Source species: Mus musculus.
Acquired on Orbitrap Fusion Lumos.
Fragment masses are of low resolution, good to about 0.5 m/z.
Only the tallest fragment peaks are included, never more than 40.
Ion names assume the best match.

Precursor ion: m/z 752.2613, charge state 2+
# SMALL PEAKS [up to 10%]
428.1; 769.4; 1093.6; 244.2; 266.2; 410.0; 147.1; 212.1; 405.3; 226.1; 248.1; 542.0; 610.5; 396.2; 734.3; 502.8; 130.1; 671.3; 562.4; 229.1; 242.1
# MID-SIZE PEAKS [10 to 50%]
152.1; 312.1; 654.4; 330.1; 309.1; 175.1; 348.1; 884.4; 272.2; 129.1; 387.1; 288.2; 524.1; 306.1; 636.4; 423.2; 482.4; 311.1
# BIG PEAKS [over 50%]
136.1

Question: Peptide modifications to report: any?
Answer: Yes. Modification list: phosphorylation on S1 and phosphorylation on S4.

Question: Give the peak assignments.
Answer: y1+ (175.1); y4+ (482.4); y6+ (654.4); y7+ (769.4); y8+ (884.4); y6-H2O+ (636.4); y11-H3PO4++ (562.4); b3-H3PO4+ (242.1); a3+ or y2+ (312.1)

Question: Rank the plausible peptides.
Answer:
1. S(ph)DGS(ph)LDDGDGIHR - 99%

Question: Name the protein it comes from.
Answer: Serine incorporator 1 (Serinc1, Q9QZI8), residues 361 to 373.